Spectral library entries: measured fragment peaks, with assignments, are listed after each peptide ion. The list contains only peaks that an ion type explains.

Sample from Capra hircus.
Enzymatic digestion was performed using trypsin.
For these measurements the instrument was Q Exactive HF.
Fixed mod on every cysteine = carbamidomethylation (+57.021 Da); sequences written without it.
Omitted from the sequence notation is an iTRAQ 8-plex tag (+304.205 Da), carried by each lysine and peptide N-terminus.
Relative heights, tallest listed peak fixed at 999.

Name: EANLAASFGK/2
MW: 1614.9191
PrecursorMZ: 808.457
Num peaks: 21
299.17 62 ANL internal
305.21 211 tag ion
406.26 135 a1
434.25 999 b1
451.31 201 y1
477.30 84 a2
505.29 313 b2
508.34 259 y2
591.34 99 a3
619.33 954 b3
655.40 107 y3
704.42 200 a4
732.41 474 b4
742.44 138 y4
803.45 352 b5
813.47 114 y5
874.49 167 b6
875.49 173 b6 iso1
884.51 114 y6
943.51 73 b7-H2O
961.52 60 b7
Confidence: fairly confident, 90%

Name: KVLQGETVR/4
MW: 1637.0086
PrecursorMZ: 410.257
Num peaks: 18
101.07 132 immonium Q
102.06 32 immonium E
158.09 37 y1-NH3
173.13 47 TV-CO internal
175.12 146 y1
187.07 34 GE internal
201.12 41 TV internal
274.19 28 y2
305.21 115 tag ion
369.26 999 b1++
375.24 79 y3
418.79 291 b2++
475.33 51 b3++
504.28 28 y4
561.30 178 y5
671.35 46 y6-H2O
672.34 101 y6-NH3
689.36 81 y6
Confidence: confident, 99%